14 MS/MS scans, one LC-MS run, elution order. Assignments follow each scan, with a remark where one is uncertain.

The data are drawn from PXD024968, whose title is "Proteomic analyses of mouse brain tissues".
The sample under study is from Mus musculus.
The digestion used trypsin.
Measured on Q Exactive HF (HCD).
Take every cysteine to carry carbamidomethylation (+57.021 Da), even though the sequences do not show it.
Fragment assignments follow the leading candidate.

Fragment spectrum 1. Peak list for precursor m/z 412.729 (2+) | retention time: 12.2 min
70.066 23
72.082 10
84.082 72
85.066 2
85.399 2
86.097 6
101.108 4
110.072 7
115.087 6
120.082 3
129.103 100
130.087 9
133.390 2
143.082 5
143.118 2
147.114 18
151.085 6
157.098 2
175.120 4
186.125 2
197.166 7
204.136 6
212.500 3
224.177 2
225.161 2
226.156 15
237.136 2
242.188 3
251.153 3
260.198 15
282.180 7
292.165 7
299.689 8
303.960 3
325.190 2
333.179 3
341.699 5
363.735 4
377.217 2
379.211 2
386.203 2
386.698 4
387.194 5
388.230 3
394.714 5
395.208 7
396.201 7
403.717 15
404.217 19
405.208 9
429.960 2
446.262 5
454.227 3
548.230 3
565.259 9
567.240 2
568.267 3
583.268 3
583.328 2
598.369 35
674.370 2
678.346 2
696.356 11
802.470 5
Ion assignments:
147.114	y1 +K
260.198	y2 +L
454.227	y4 +GD(na)
583.268	y5 +E
696.356	y6 +L
242.188	b2 +KL
565.259	b5 +EGD(na)
678.346	b6 +L
129.103	y1-H2O
130.087	y1-NH3
224.177	b2-H2O
225.161	b2-NH3
548.230	b5-NH3
101.108	a1
403.717	precursor-H2O++
404.217	precursor-NH3++
84.082	immonium K-NH3
86.097	immonium L/I
Sequence: KLEGDLK + a sodium ion in place of a proton (+21.982 Da) (site open)
Confidence in the match: possible, 45%
Not ruled out: KLEGDIK + a sodium ion in place of a proton (+21.982 Da) (site open) (possible, 45%)
The I/L forms fit the peaks equally well.

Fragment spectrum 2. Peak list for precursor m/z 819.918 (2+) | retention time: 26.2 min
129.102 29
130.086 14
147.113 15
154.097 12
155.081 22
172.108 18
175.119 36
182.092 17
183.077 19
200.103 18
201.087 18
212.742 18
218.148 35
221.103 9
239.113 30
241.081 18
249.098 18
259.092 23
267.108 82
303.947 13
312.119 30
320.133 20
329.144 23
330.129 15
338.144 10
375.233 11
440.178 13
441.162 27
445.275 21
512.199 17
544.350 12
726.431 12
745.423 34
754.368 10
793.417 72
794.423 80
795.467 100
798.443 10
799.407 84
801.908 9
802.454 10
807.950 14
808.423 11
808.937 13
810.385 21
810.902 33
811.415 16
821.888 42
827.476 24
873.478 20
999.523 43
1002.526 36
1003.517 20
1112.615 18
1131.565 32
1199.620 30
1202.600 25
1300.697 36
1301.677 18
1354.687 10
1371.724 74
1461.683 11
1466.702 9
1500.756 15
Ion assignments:
175.119	y1 +R
375.233	y3 +TV
726.431	y6 +HTL
827.476	y7 +T
999.523	y9 +GD
1112.615	y10 +L
1199.620	y11 +S
1300.697	y12 +T
1371.724	y13 +A
1500.756	y14 +E
267.108	b2 +HE
338.144	b3 +A
1354.687	y13-NH3
249.098	b2-H2O
320.133	b3-H2O
239.113	a2
810.902	precursor-NH3++
Sequence: HEATSLGDTHTLTVR via the M+1 peak
Confidence in the match: confident, 99%
Modified residues: none
Cleavages seen: 10 of 14
Species: Mus musculus

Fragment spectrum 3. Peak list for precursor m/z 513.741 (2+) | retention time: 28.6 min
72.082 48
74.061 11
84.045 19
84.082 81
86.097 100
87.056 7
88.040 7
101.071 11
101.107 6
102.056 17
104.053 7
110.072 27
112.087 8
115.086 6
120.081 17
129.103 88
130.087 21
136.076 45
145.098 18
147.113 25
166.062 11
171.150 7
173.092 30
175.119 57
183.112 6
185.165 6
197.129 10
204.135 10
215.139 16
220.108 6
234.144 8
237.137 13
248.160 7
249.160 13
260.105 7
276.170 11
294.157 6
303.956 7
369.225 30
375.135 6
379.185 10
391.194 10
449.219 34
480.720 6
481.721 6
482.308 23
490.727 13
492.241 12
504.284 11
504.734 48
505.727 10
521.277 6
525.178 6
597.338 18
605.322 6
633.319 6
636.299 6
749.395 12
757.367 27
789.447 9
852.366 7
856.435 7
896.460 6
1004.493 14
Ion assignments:
147.113	y1 +K
234.144	y2 +S
633.319	b5
129.103	y1-H2O
130.087	y1-NH3
504.734	precursor-H2O++
84.045	immonium Q-NH3
84.082	immonium K-NH3
87.056	immonium N
101.071	immonium Q
101.107	immonium K
112.087	immonium R-NH3
120.081	immonium F
Sequence: SNRQFCSK
Confidence in the match: unlikely, 20%
Not ruled out: ELEEISER + a sodium ion in place of a proton (+21.982 Da) (site open) (unlikely, 15%); ELEELSER and a sodium ion in place of a proton (+21.982 Da), position not fixed by the fragments (unlikely, 15%)

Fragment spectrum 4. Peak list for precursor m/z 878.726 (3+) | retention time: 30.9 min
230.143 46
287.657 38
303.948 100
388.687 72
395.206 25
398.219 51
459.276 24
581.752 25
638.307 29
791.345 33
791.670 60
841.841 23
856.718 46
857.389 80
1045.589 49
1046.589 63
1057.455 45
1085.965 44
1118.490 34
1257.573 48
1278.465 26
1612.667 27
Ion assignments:
459.276	y3 +QRR
230.143	y3++
287.657	y4++ +D
388.687	y6++ +SD
638.307	y11++
398.219	b3 +LFH
1257.573	y11-H2O
856.718	precursor-CH4SO+++
Sequence: LFHGHM(ox)DECLTISPSDSDDQRR via the M+2 peak
Confidence in the match: probable, 85%
Modified residues: oxidation on M6
Cleavages seen: 5 of 21
Species: Mus musculus

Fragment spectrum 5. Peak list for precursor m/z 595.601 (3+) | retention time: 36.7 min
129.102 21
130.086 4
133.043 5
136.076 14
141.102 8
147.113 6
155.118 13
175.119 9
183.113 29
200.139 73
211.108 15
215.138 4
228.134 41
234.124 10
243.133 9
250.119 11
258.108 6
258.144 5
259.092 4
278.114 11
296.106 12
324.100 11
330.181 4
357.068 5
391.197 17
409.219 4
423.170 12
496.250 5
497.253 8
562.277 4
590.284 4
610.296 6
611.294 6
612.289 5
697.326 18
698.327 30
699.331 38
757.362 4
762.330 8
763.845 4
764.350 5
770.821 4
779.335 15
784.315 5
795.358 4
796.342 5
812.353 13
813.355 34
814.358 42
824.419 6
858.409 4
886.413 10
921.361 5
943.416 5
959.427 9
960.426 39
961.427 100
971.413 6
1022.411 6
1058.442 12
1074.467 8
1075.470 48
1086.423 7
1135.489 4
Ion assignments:
590.284	y5
784.315	y7 +GD(na)
921.361	y8 +H
1022.411	y9 +T
1135.489	y10 +I
699.331	y12++ +YV
779.335	y13++ +C
228.134	b2 +NI
258.108	y2-H2O
259.092	y2-NH3
770.821	y13-NH3++
211.108	b2-NH3
200.139	a2
409.219	int. ITHG
423.170	int. CYV
133.043	immonium C(cam)
136.076	immonium Y
Sequence: NICYVITHGDAKDQE with a sodium ion in place of a proton (+21.982 Da) (unlocalised)
Confidence in the match: probable, 90%

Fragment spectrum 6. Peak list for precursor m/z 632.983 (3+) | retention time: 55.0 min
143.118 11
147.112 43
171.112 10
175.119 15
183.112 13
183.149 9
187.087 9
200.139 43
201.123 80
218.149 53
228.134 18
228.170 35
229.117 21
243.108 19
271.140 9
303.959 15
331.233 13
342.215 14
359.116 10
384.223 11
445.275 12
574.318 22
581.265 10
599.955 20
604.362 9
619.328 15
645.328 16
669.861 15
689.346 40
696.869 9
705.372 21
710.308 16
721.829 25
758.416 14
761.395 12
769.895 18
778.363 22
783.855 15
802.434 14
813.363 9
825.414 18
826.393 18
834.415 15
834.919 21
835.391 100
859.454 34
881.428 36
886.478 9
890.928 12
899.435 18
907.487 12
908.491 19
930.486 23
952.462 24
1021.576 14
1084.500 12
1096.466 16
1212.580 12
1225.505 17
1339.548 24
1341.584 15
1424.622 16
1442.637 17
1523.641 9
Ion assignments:
147.112	y1 +K
218.149	y2 +A
331.233	y3 +I
445.275	y4 +N
574.318	y5 +E
689.346	y6 +D
802.434	y7 +L
859.454	y8 +G
930.486	y9 +A
1341.584	y12 +E(na)EM
1442.637	y13 +T
721.829	y13++
778.363	y14++ +L
835.391	y15++ +N
899.435	y16++ +K
599.955	y16+++
228.170	b2 +VK
342.215	b3 +N
783.855	b14++
200.139	y2-H2O
201.123	y2-NH3
1424.622	y13-H2O
890.928	y16-NH3++
143.118	int. GL-CO
171.112	int. GL
228.134	int. NL
229.117	int. LD
359.116	int. DEN
Sequence: VKNLTEEMAGLDENIAK with a sodium ion in place of a proton (+21.982 Da); the site is not settled
Confidence in the match: probable, 90%

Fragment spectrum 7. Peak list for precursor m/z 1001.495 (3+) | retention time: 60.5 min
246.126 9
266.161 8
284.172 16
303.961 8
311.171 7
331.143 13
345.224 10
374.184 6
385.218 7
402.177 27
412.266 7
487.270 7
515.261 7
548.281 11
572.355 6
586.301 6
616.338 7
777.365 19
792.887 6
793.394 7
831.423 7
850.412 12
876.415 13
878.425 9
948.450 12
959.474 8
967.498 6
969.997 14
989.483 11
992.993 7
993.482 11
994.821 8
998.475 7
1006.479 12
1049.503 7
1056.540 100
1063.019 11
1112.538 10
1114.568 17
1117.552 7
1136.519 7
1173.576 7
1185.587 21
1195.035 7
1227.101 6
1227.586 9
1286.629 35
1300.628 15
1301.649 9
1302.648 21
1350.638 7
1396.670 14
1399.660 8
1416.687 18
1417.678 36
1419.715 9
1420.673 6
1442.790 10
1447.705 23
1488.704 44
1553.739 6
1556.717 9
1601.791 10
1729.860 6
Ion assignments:
284.172	y2 +HK
385.218	y3 +T
548.281	y4 +Y
777.365	y6 +ND
876.415	y7 +V
1117.552	y9 +QI
1302.648	y11 +GQ
1416.687	y12 +N
1553.739	y13 +H
412.266	b4
967.498	b9
1114.568	b10 +F
1300.628	b11 +W
1447.705	b12 +F
792.887	b13++ +H
878.425	b15++ +NG
1006.479	b17++ +QQ
1063.019	b18++ +I
1112.538	b19++ +V
1227.101	b21++ +ND
266.161	y2-H2O
1399.660	y12-NH3
1350.638	b23-NH3++
1419.715	a12
994.821	precursor-H2O+++
402.177	int. YTH
793.394	b13++ isotope
1417.678	y12 isotope
Sequence: VVGRPMPETFWFHNGQQIVNDYTHK via the M+2 peak
Confidence in the match: confident, 99%
Modified residues: none
Cleavages seen: 15 of 24
Species: Mus musculus

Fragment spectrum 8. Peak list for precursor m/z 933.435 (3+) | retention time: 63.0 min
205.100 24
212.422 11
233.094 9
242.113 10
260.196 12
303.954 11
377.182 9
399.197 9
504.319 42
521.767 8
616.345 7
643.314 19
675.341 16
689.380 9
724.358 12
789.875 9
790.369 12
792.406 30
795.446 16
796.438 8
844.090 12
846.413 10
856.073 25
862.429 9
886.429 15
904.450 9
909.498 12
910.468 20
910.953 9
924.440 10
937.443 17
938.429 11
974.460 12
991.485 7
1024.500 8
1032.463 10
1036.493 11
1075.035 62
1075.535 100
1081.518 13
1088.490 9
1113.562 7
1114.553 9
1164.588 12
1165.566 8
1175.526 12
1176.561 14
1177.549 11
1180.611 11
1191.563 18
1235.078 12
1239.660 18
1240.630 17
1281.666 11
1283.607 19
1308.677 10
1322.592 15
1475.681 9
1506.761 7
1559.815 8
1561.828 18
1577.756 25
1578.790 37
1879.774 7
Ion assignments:
260.196	y2 +IK
504.319	y4 +PF
795.446	y7 +PGH
909.498	y8 +N
1180.611	y11 +GVD
1281.666	y12 +T
974.460	y17++
1081.518	y19++ +TL
1191.563	y21++ +GY
1235.078	y22++ +S
1283.607	y23++ +P
856.073	y23+++
233.094	b2 +MT
205.100	a2
242.113	int. PSG
Sequence: MTPSGYTLDQCIQTGVDNPGHPFIK, carrying a sodium ion in place of a proton (+21.982 Da) at an undetermined site
Confidence in the match: possible, 40%

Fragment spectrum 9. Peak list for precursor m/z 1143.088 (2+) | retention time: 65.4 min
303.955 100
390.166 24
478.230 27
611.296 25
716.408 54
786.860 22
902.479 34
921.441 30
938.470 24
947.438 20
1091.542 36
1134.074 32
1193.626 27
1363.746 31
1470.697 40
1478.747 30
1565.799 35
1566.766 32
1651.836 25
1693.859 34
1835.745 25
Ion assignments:
716.408	y5
902.479	y7 +AD
1193.626	y9 +YK
1363.746	y11 +AV
1478.747	y12 +D
1565.799	y13 +S
1693.859	y14 +Q
478.230	b4
921.441	b8
1091.542	b10 +AV
1134.074	precursor-NH3++
Sequence: KAYDLQSDAVYKADLEWLR via the M+1 peak
Confidence in the match: probable, 90%
Modified residues: none
Cleavages seen: 8 of 18
Species: Mus musculus

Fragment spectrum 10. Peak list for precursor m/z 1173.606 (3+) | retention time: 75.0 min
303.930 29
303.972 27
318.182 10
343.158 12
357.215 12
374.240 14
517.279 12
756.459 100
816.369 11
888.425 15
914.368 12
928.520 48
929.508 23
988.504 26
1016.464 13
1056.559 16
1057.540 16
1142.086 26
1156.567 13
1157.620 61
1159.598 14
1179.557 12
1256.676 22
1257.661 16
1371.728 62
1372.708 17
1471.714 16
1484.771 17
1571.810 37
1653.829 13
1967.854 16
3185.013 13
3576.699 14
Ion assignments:
374.240	y3 +QVK
756.459	y7
928.520	y9 +GD
1056.559	y10 +Q
1157.620	y11 +T
1256.676	y12 +V
1371.728	y13 +D
1484.771	y14 +I
1571.810	y15 +S
988.504	b9
1257.661	b12 +PAT
888.425	b16++
357.215	y3-NH3
Sequence: CSALLSVKEPATIM(ox)EEAVSIDVTQGDPATLQVK via the M+2 peak
Confidence in the match: probable, 90%
Modified residues: oxidation on M14
Cleavages seen: 12 of 32
Species: Mus musculus

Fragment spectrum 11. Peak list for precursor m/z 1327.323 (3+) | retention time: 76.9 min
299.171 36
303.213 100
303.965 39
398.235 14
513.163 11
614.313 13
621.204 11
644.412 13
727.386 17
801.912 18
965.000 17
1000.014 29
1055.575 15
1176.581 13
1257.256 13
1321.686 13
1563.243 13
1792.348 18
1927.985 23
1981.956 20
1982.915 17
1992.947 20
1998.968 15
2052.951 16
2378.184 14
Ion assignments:
303.213	y2 +KR
644.412	y5 +IID
801.912	y14++
1927.985	y17 +PLD
1000.014	y18++ +A
299.171	b3 +NLA
398.235	b4 +V
614.313	b6 +TD
1055.575	b10
Sequence: NLAVTDIKAESCYLTWDAPLDNGGSEITHYIIDKR via the M+1 peak
Confidence in the match: probable, 90%
Modified residues: only the fixed ones
Cleavages seen: 9 of 34
Species: Mus musculus

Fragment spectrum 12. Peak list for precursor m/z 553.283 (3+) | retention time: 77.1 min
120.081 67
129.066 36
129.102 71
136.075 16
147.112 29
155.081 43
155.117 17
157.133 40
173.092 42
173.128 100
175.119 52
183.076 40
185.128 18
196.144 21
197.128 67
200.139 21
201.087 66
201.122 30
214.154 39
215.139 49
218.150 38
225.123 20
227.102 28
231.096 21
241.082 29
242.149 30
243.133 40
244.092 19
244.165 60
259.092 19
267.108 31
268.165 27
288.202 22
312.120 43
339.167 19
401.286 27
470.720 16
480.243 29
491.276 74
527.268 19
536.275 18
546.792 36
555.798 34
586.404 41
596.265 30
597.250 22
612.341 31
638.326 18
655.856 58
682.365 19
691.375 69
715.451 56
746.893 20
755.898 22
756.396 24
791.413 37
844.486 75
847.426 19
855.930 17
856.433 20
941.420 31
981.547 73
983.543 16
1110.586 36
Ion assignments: nothing assigned
Sequence: not identified

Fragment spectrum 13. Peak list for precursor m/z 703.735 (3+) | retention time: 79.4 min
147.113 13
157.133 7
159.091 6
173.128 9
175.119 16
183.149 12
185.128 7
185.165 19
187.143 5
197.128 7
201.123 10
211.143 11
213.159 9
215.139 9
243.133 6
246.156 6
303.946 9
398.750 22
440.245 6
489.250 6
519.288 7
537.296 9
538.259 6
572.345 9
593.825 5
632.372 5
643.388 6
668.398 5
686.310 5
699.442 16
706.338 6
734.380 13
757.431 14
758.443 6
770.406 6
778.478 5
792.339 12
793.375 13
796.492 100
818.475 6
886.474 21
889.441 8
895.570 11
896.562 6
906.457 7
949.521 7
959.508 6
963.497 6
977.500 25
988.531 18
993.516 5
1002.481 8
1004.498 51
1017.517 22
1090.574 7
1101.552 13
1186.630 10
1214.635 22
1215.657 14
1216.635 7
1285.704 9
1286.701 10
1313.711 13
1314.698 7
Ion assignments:
147.113	y1 +K
699.442	y6
796.492	y7 +P
398.750	y7++
895.570	y8 +V
213.159	b2 +LV
1004.498	b9
1101.552	b10 +P
1214.635	b11 +L
1313.711	b12 +V
778.478	y7-H2O
185.165	a2
1285.704	a12
632.372	int. PLVPPQ
1286.701	a12 isotope
Sequence: LVNQEVLADPLVPPQLTIK plus a sodium ion in place of a proton (+21.982 Da), site not determined
Confidence in the match: possible, 40%

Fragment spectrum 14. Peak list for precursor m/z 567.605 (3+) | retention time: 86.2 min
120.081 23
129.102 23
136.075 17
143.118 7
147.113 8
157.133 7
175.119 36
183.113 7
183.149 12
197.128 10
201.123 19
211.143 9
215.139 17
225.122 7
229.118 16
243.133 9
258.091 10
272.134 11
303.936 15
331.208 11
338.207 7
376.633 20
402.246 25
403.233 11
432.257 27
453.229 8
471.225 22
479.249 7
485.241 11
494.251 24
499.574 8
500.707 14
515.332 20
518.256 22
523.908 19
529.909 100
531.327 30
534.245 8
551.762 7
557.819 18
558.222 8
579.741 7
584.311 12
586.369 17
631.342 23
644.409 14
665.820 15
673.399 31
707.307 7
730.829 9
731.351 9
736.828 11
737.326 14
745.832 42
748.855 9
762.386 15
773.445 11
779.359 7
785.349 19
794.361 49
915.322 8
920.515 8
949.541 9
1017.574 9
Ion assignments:
175.119	y1 +R
402.246	y3 +LN
515.332	y4 +I
586.369	y5 +A
673.399	y6 +S
949.541	y8 +YL
551.762	y9++ +D(ca)
665.820	y11++ +VE
745.832	y12++ +C
794.361	y13++ +P
529.909	y13+++
211.143	b2 +LP
915.322	b7
272.134	y2-NH3
736.828	y12-H2O++
737.326	y12-NH3++
785.349	y13-H2O++
183.149	a2
136.075	immonium Y
Sequence: LPCVEDYLSAILNR with a calcium ion in place of two protons (+37.947 Da); the site is not settled
Confidence in the match: probable, 90%
Species: Mus musculus